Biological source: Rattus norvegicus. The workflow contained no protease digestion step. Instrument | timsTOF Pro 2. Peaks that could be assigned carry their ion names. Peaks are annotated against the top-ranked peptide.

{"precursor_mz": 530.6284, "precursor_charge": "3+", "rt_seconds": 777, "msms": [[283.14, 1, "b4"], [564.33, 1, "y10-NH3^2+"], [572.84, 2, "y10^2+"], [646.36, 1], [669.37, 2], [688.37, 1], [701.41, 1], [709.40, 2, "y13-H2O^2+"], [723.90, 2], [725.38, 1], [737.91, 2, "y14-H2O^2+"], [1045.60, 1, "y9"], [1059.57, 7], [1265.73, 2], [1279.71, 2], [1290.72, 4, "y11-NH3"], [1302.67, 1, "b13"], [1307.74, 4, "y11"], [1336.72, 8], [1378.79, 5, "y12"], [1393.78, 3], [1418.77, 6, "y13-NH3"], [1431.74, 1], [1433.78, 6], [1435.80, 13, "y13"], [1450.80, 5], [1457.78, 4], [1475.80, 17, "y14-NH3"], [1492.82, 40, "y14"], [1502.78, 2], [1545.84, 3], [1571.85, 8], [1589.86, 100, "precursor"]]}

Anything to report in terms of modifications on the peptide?
Nope.

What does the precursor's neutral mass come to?
Mass (neutral) 1588.863 Da, computed as (m/z − 1.00728) × 3.

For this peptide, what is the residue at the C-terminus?
Arginine (R)

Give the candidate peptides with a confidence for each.
1) PGGAYVTRSSAVRLR, 99%

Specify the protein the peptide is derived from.
Vimentin (Vim, P31000), residues 57 to 71.

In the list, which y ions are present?
y9, y10, y11, y12, y13 and y14.